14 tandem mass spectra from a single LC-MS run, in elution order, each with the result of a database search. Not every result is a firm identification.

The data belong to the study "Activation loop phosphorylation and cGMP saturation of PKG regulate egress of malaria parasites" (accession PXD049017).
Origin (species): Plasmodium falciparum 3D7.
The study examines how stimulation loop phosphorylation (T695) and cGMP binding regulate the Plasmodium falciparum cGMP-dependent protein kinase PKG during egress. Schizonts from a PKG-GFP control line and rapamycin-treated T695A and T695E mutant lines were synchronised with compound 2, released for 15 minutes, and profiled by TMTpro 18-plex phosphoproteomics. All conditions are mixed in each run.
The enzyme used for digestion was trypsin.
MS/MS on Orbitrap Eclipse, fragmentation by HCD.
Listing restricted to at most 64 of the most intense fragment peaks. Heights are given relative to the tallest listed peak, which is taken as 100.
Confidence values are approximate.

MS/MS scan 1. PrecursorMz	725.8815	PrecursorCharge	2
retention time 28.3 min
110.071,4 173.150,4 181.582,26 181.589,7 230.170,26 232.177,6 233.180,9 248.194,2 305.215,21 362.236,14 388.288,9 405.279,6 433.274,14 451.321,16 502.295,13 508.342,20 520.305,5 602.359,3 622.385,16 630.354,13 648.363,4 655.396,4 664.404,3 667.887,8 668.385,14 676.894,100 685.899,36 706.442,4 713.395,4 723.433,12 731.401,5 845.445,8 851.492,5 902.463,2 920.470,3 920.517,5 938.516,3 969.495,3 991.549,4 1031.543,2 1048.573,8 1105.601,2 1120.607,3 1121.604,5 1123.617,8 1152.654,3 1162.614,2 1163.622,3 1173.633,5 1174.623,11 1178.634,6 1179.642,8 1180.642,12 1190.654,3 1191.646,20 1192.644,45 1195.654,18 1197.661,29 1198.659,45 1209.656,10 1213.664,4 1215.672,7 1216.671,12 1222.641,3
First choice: (tmtpro)-GAS(ph)QTNGK(tmtpro) [fairly confident] or (tmtpro)-GASQT(ph)NGK(tmtpro) [doubtful]
The fragments leave the site open.
PTMs: a TMTpro tag on the N-terminus, phosphorylation on S3 and a TMTpro tag on K8; Formula: C45[13C]14H102N13[15N]4O22P; Calculated monoisotopic mass: 1449.7474 Da; Mass error: +0.7 ppm; Matched intensity: 37%; Residues the ladder does not order: none
Peak labels under the best match: {"tag ion": 305.215, "b1": 362.236, "a2": 405.279, "b2": 433.274, "y1": 451.321, "b3-H3PO4": 502.295, "y2": 508.342, "y3": 622.385, "b4-H3PO4": 630.354, "precursor-H3PO4^2": 676.894, "y4": 723.433, "b5-H3PO4": 731.401, "b6-H3PO4": 845.445, "y5": 851.492, "b7-H3PO4": 902.463, "y6-H3PO4": 920.517, "y7-H3PO4": 991.549}

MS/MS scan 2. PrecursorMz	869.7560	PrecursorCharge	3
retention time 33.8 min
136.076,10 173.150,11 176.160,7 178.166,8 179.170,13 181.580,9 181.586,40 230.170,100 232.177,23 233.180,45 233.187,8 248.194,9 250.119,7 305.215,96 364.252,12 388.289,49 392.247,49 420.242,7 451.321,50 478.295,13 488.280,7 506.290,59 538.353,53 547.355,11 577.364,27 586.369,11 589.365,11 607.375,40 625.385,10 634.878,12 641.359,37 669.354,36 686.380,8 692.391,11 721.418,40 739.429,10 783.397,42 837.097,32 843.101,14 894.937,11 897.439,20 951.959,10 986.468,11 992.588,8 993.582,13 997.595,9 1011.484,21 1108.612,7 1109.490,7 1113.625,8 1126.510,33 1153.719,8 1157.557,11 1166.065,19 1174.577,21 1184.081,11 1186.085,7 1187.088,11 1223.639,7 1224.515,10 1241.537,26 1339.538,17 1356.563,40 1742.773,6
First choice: (tmtpro)-SNYNNNDDDK(tmtpro)NS(ph)SK(tmtpro) [fairly confident]
PTMs: a TMTpro tag on the N-terminus, a TMTpro tag on K10, phosphorylation on S12 and a TMTpro tag on K14; Formula: C86[13C]21H171N24[15N]6O42P; Calculated monoisotopic mass: 2606.2431 Da; Mass error: +1.2 ppm; Matched intensity: 61%; Residues the ladder does not order: none
Peak labels: {"immonium Y": 136.076, "tag ion": 305.215, "a1": 364.252, "b1": 392.247, "y1": 451.321, "a2": 478.295, "b2-H2O": 488.280, "b2": 506.290, "y2": 538.353, "int K(tmtpro)N": 547.355, "y5-H3PO4^2": 577.364, "y3-H3PO4": 607.375, "y6-H3PO4^2": 634.878, "a3": 641.359, "b3": 669.354, "y7-H3PO4^2": 692.391, "y4-H3PO4": 721.418, "b4": 783.397, "precursor-H3PO4^3": 837.097, "b10^2": 894.937, "b5": 897.439, "b11^2": 951.959, "b12-H3PO4^2": 986.468, "b6": 1011.484, "b7-NH3": 1109.490, "b7": 1126.510, "y5-H3PO4": 1153.719, "b8-NH3": 1224.515, "b8": 1241.537, "b9-NH3": 1339.538, "b9": 1356.563}

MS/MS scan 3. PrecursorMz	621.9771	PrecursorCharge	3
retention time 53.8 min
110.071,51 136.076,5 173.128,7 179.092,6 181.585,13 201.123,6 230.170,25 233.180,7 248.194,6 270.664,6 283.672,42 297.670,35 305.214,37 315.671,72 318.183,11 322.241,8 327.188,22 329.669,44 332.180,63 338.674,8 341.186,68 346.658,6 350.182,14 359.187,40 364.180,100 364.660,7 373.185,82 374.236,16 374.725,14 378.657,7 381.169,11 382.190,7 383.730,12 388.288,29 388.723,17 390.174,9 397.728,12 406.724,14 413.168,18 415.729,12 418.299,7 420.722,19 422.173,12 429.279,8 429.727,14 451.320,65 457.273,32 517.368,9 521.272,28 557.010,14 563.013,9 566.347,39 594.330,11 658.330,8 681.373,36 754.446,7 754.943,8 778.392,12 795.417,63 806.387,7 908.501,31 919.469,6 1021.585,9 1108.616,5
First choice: (tmtpro)-S(ph)M(ox)HSLLNDDK(tmtpro) [confident]
PTMs: a TMTpro tag on the N-terminus, phosphorylation on S1, oxidation on M2 and a TMTpro tag on K10; Formula: C63[13C]14H129N16[15N]4O28PS; Calculated monoisotopic mass: 1862.9095 Da; Mass error: +0.0 ppm; Matched intensity: 40%; Residues the ladder does not order: S1-H3
Peak labels: {"immonium H": 110.071, "int SL-CO": 173.128, "int SL": 201.123, "tag ion": 305.214, "b3-H3PO4^2": 329.669, "b4-H3PO4^2": 373.185, "b3^2": 378.657, "b4-H2O^2": 413.168, "b4^2": 422.173, "b5-H3PO4^2": 429.727, "y1": 451.320, "b2-H3PO4": 521.272, "y2": 566.347, "b3-H3PO4": 658.330, "y3": 681.373, "y4-NH3": 778.392, "y4": 795.417, "y5": 908.501, "y6": 1021.585, "y7": 1108.616}

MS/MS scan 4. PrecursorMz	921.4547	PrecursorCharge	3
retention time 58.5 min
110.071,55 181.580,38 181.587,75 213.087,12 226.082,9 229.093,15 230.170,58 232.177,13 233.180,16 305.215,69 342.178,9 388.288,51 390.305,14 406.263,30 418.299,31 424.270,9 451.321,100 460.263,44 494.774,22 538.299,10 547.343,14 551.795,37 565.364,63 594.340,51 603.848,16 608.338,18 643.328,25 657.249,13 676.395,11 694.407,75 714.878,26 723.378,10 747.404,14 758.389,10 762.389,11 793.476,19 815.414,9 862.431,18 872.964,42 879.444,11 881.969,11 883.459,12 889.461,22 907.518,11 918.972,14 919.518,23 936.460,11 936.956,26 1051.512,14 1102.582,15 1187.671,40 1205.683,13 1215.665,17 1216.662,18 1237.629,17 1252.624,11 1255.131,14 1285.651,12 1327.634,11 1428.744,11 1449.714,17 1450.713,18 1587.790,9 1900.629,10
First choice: (tmtpro)-IERTDS(ph)NIPDSNENVENK(tmtpro) [confident]
PTMs: a TMTpro tag on the N-terminus, phosphorylation on S6 and a TMTpro tag on K18; Formula: C99[13C]14H187N28[15N]4O45P; Calculated monoisotopic mass: 2761.3417 Da; Mass error: +0.2 ppm; Matched intensity: 44%; Residues the ladder does not order: R3-D5, S6-I8, P9-D10, S11-E13
Peak labels: {"tag ion": 305.215, "a1": 390.305, "b1": 418.299, "y1": 451.321, "b5^2": 460.263, "b6-H3PO4^2": 494.774, "b2": 547.343, "b7-H3PO4^2": 551.795, "y2": 565.364, "b8-H3PO4^2": 608.338, "int PDSNEN": 657.249, "y3-H2O": 676.395, "y3": 694.407, "y4": 793.476, "b13-H3PO4^2": 879.444, "y5": 907.518, "b5": 919.518, "b14-H3PO4^2": 936.460, "b7-H3PO4": 1102.582, "b8-H3PO4": 1215.665, "b8-H3PO4 13C": 1216.662, "y8": 1237.629, "y10": 1449.714, "y10 13C": 1450.713}

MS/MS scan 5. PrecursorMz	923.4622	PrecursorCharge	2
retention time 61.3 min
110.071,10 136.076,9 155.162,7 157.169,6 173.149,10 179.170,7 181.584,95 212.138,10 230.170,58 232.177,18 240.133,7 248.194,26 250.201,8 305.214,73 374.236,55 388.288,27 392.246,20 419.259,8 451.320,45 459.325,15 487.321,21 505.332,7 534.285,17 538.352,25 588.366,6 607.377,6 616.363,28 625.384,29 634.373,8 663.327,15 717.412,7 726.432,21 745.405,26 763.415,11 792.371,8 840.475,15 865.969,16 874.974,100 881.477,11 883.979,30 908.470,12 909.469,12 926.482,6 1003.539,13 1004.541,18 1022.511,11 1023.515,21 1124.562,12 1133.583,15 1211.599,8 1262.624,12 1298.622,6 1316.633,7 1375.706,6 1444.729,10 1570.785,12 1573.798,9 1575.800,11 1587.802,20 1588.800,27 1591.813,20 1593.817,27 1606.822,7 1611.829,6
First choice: (tmtpro)-S(ph)IEEYNTSSK(tmtpro) [confident]
PTMs: a TMTpro tag on the N-terminus, phosphorylation on S1 and a TMTpro tag on K10; Formula: C64[13C]14H127N14[15N]4O30P; Calculated monoisotopic mass: 1844.9054 Da; Mass error: +2.4 ppm; Matched intensity: 28%; Residues the ladder does not order: S1-E4
Peak labels: {"immonium Y": 136.076, "tag ion": 305.214, "y1": 451.320, "b2-H3PO4": 487.321, "y2": 538.352, "y3-H2O": 607.377, "b3-H3PO4": 616.363, "y3": 625.384, "y4": 726.432, "b4-H3PO4": 745.405, "y5": 840.475, "b5-H3PO4": 908.470, "b5-H3PO4 13C": 909.469, "y6": 1003.539, "b6-H3PO4": 1022.511}

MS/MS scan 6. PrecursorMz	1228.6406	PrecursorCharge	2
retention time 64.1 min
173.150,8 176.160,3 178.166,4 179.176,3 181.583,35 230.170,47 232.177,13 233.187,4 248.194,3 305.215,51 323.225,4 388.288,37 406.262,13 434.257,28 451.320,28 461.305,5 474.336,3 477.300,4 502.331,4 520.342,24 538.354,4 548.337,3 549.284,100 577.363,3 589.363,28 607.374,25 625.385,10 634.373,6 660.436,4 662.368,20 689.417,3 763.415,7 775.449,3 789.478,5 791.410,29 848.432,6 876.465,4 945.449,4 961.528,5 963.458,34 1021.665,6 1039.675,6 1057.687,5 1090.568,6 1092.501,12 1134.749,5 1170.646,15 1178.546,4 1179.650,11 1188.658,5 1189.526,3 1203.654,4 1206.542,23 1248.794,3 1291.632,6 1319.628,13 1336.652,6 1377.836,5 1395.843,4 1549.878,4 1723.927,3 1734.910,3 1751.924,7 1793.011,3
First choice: (tmtpro)-EDIEGDENLK(tmtpro)SS(ph)K(tmtpro) [tentative] or (tmtpro)-EDIEGDENLK(tmtpro)S(ph)SK(tmtpro) [tentative]
The fragments leave the site open.
Peak labels under the best match: {"tag ion": 305.215, "a1": 406.262, "b1": 434.257, "y1": 451.320, "y2-H3PO4": 520.342, "b2": 549.284, "y3-H3PO4": 607.374, "a3": 634.373, "int NLK(tmtpro)": 660.436, "b3": 662.368, "a4": 763.415, "int ENLK(tmtpro)": 789.478, "b4": 791.410, "b5": 848.432, "b10^2": 876.465, "b6-H2O": 945.449, "b6": 963.458, "y4-H3PO4": 1039.675, "b7": 1092.501, "a8": 1178.546, "precursor-H3PO4^2": 1179.650, "b8-NH3": 1189.526, "b8": 1206.542, "a9": 1291.632, "b9": 1319.628, "y7-H3PO4": 1395.843, "a10": 1723.927, "b10-NH3": 1734.910, "b10": 1751.924}

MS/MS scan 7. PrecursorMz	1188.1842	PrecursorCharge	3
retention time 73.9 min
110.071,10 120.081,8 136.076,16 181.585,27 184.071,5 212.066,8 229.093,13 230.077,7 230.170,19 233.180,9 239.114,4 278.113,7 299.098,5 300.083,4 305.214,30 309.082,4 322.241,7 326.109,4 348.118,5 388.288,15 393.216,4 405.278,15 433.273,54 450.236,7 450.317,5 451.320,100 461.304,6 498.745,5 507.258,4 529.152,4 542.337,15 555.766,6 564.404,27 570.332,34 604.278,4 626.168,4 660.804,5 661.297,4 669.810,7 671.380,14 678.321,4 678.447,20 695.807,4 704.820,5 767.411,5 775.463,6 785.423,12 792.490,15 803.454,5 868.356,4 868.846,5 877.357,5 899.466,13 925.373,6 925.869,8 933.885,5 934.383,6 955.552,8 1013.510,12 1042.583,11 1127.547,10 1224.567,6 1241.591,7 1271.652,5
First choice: (tmtpro)-QHTNNNNNNS(ph)DDDNYFNDSYNNIK(tmtpro) [fairly confident] or (tmtpro)-QHTNNNNNNSDDDNY(ph)FNDSYNNIK(tmtpro) [doubtful]
The fragments leave the site open.
PTMs: a TMTpro tag on the N-terminus, phosphorylation on S10 and a TMTpro tag on K24; Formula: C132[13C]14H215N40[15N]4O58P; Calculated monoisotopic mass: 3561.5316 Da; Mass error: -0.2 ppm; Matched intensity: 73%; Residues the ladder does not order: S10-F16, N17-D18
Peak labels under the best match: {"immonium H": 110.071, "immonium F": 120.081, "immonium Y": 136.076, "int NN": 229.093, "int DN": 230.077, "int HT": 239.114, "int NY": 278.113, "tag ion": 305.214, "b4^2": 393.216, "a1": 405.278, "b1": 433.273, "b5^2": 450.236, "y1": 451.320, "b6-NH3^2": 498.745, "b6^2": 507.258, "a2": 542.337, "b7-NH3^2": 555.766, "y2": 564.404, "b2": 570.332, "b9-NH3^2": 669.810, "b3": 671.380, "b9^2": 678.321, "y3": 678.447, "b4-H2O": 767.411, "y4-NH3": 775.463, "b4": 785.423, "y4": 792.490, "b5": 899.466, "y5": 955.552, "b6": 1013.510, "y6": 1042.583, "b7": 1127.547, "b8-NH3": 1224.567, "b8": 1241.591, "y8": 1271.652}

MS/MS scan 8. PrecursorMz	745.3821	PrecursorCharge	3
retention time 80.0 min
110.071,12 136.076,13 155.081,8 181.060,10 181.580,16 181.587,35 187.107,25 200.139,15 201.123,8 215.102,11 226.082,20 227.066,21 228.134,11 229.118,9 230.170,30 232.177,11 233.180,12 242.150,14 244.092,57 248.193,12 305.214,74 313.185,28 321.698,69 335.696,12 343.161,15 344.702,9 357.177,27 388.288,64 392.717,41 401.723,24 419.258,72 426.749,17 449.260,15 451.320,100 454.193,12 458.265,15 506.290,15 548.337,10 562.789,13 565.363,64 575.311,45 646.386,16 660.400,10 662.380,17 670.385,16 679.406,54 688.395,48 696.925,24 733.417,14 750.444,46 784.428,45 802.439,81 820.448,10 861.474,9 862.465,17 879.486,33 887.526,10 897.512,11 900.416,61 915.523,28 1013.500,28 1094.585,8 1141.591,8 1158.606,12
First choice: (tmtpro)-NSS(ph)LNIQDVEANNK(tmtpro) [confident]
PTMs: a TMTpro tag on the N-terminus, phosphorylation on S3 and a TMTpro tag on K14; Formula: C78[13C]14H155N22[15N]4O35P; Calculated monoisotopic mass: 2233.1237 Da; Mass error: +0.4 ppm; Matched intensity: 60%; Residues the ladder does not order: S3-N5, Q7-V9
Peak labels: {"int DV-CO": 187.107, "int LN-CO": 200.139, "int VE-CO": 201.123, "int DV": 215.102, "int LN": 228.134, "int VE": 229.118, "int IQ": 242.150, "int QD": 244.092, "tag ion": 305.214, "int QDV": 343.161, "int IQD": 357.177, "b1": 419.258, "y1": 451.320, "b2": 506.290, "y2-NH3": 548.337, "y2": 565.363, "b3-H3PO4": 575.311, "y3-NH3": 662.380, "y3": 679.406, "b4-H3PO4": 688.395, "y4-NH3": 733.417, "y4": 750.444, "b5-H3PO4": 802.439, "y5-H2O": 861.474, "y5-NH3": 862.465, "y5": 879.486, "b5": 900.416, "b6-H3PO4": 915.523, "b6": 1013.500, "b8-H3PO4": 1158.606}

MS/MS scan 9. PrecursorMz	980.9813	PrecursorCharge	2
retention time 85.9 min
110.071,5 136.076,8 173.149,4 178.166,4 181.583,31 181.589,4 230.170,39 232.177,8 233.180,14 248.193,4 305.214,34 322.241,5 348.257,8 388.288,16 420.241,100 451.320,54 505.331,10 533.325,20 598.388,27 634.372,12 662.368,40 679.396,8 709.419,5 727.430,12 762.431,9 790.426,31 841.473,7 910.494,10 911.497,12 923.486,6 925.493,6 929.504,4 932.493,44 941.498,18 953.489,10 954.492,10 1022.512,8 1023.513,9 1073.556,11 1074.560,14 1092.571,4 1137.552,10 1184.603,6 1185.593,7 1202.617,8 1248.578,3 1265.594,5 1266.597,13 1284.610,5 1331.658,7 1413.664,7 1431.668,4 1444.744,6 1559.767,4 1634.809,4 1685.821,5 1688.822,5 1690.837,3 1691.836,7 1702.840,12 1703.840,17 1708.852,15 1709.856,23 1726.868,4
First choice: (tmtpro)-DIEQYS(ph)NEFK(tmtpro) [confident]
PTMs: a TMTpro tag on the N-terminus, phosphorylation on S6 and a TMTpro tag on K10; Formula: C72[13C]14H132N15[15N]4O30P; Calculated monoisotopic mass: 1959.9476 Da; Mass error: +0.2 ppm; Matched intensity: 52%; Residues the ladder does not order: none
Peak labels: {"immonium Y": 136.076, "tag ion": 305.214, "b1": 420.241, "y1": 451.320, "a2": 505.331, "b2": 533.325, "y2": 598.388, "a3": 634.372, "b3": 662.368, "y3-H2O": 709.419, "y3": 727.430, "a4": 762.431, "b4": 790.426, "y4": 841.473, "y5-H3PO4": 910.494, "y5-H3PO4 13C": 911.497, "a5": 925.493, "b5": 953.489, "b5 13C": 954.492, "b6-H3PO4": 1022.512, "b6-H3PO4 13C": 1023.513, "y6-H3PO4": 1073.556, "b8-H3PO4": 1265.594}

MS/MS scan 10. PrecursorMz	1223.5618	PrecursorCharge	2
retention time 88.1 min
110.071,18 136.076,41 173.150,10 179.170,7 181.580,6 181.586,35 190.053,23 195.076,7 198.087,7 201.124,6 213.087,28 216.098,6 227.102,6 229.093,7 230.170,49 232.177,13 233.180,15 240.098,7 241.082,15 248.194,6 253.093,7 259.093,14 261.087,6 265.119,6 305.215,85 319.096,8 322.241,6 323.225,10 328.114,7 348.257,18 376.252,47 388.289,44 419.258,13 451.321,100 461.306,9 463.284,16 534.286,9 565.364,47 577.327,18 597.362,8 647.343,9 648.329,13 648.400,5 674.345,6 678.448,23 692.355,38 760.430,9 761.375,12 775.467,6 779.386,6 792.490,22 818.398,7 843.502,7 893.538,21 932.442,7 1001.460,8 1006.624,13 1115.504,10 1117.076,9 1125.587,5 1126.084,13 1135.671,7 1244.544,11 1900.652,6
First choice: (tmtpro)-ASNDS(ph)GNS(ph)NELTNLNK(tmtpro) [confident]
PTMs: a TMTpro tag on the N-terminus, phosphorylation on S5, phosphorylation on S8 and a TMTpro tag on K16; Formula: C81[13C]14H160N24[15N]4O42P2; Calculated monoisotopic mass: 2445.1071 Da; Mass error: +0.8 ppm; Matched intensity: 47%; Residues the ladder does not order: S5-N9
Peak labels: {"tag ion": 305.215, "a1": 348.257, "b1": 376.252, "y1": 451.321, "b2": 463.284, "y2": 565.364, "b3": 577.327, "b4-H2O": 674.345, "y3": 678.448, "b4": 692.355, "b5-H3PO4": 761.375, "y4-NH3": 775.467, "y4": 792.490, "b6-H3PO4": 818.398, "y5": 893.538, "b7-H3PO4": 932.442, "y6": 1006.624, "y7": 1135.671}

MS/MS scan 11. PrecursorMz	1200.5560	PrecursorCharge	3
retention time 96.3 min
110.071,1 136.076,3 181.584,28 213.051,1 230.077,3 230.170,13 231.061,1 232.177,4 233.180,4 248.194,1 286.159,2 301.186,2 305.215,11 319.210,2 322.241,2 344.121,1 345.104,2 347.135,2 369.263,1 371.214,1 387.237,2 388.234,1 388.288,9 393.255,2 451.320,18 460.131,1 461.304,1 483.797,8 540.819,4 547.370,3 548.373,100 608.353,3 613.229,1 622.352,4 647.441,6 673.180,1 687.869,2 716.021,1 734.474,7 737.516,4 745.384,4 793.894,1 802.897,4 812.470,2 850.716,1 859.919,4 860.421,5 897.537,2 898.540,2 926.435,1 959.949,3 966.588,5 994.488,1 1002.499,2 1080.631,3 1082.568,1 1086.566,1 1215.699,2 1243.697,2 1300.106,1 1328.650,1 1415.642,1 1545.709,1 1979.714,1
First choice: (tmtpro)-K(tmtpro)NDNYMDDNMS(ph)IDDNDNYSVPK(tmtpro) [confident]
PTMs: a TMTpro tag on the N-terminus, a TMTpro tag on K1, phosphorylation on S11 and a TMTpro tag on K22; Formula: C130[13C]21H235N32[15N]6O56PS2; Calculated monoisotopic mass: 3598.6415 Da; Mass error: +1.3 ppm; Matched intensity: 68%; Residues the ladder does not order: N2-D3, M10-N17
Peak labels: {"immonium Y": 136.076, "int ND": 230.077, "int DD": 231.061, "tag ion": 305.215, "int NDN": 344.121, "int DDN": 345.104, "b1^2": 369.263, "y1": 451.320, "int DDND": 460.131, "b3^2": 483.797, "b4^2": 540.819, "y2": 548.373, "b5^2": 622.352, "y3": 647.441, "b6^2": 687.869, "y4": 734.474, "b1": 737.516, "b7^2": 745.384, "b8-H2O^2": 793.894, "b8^2": 802.897, "b9^2": 859.919, "b9^2 13C": 860.421, "y5": 897.537, "y5 13C": 898.540, "b11-H3PO4^2": 959.949, "b3": 966.588, "b4": 1080.631, "a5": 1215.699, "b5": 1243.697}

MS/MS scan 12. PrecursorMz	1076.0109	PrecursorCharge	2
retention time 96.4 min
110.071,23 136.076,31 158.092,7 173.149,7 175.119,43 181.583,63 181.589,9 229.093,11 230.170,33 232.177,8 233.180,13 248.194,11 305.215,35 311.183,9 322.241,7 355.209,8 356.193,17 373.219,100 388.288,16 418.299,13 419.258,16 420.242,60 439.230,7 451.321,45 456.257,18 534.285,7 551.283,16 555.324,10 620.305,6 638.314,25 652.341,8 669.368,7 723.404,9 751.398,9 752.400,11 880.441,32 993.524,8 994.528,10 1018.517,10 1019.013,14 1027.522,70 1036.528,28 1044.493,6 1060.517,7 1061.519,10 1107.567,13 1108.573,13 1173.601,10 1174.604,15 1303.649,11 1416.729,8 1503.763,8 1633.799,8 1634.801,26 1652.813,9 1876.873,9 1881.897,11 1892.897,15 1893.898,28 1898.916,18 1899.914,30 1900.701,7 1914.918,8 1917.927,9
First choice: (tmtpro)-DMSLELNYNNVT(ph)PTR [confident]
PTMs: a TMTpro tag on the N-terminus and phosphorylation on T12; Formula: C82[13C]7H145N22[15N]2O33PS; Calculated monoisotopic mass: 2150.0040 Da; Mass error: +1.5 ppm; Matched intensity: 43%; Residues the ladder does not order: Y8-T12, P13-T14
Peak labels: {"immonium Y": 136.076, "y1-NH3": 158.092, "y1": 175.119, "tag ion": 305.215, "y3-H2O": 355.209, "y3-NH3": 356.193, "y3": 373.219, "b1": 420.242, "y4-H3PO4": 456.257, "b2": 551.283, "y5-H3PO4": 555.324, "b3-H2O": 620.305, "b3": 638.314, "y6-H3PO4": 669.368, "a4": 723.404, "b4": 751.398, "b5": 880.441, "b6": 993.524, "b6 13C": 994.528, "y9-H3PO4": 1060.517, "b7": 1107.567, "b7 13C": 1108.573, "y10-H3PO4": 1173.601, "y14-H3PO4": 1633.799}

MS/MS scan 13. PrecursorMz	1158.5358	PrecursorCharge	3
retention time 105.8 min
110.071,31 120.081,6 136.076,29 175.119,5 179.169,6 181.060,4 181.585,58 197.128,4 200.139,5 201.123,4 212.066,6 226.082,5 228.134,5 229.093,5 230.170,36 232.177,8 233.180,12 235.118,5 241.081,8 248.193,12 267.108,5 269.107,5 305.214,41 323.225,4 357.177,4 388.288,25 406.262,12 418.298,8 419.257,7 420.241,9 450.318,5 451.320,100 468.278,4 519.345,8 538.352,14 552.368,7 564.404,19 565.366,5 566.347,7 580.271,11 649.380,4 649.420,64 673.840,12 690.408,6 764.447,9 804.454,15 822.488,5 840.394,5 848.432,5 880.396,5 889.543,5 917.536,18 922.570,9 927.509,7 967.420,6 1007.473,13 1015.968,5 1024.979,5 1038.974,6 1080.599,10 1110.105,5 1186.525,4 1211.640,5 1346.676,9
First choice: (tmtpro)-TLGNNLYMNNESGDEHMLEY(ph)DPTK(tmtpro) [leaning] or (tmtpro)-TLGNNLYMNNES(ph)GDEHMLEYDPTK(tmtpro) [doubtful]
The fragments leave the site open.
Peak labels under the best match: {"immonium H": 110.071, "immonium Y": 136.076, "int NL-CO": 200.139, "int NL": 228.134, "int NN": 229.093, "int EH": 267.108, "int HM": 269.107, "tag ion": 305.214, "b1": 406.262, "y1": 451.320, "b2": 519.345, "y2": 552.368, "y3": 649.420, "b4": 690.408, "y4": 764.447, "b5": 804.454, "a6": 889.543, "b6": 917.536, "y5": 1007.473, "b16-NH3^2": 1038.974, "b7": 1080.599, "b8": 1211.640}

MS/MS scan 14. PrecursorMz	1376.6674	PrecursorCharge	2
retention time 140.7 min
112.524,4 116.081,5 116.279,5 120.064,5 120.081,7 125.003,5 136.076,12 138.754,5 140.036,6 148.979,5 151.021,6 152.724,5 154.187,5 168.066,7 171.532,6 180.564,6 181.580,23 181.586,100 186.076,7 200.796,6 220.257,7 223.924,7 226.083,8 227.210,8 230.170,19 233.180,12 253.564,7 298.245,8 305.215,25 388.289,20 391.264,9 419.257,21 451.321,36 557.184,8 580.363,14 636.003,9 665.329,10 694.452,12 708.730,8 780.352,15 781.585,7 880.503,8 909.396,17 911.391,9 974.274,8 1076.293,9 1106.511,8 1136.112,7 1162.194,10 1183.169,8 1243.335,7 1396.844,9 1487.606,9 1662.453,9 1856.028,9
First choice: (tmtpro)-NMDDELTAINS(ph)DLNELEK(tmtpro) [tentative] or (tmtpro)-NMDDELT(ph)AINSDLNELEK(tmtpro) [tentative]
The fragments leave the site open.
Peak labels under the best match: {"tag ion": 305.215, "a1": 391.264, "b1": 419.257, "y1": 451.321, "y2": 580.363, "b3": 665.329, "b4": 780.352, "b5": 909.396, "b7-NH3": 1106.511}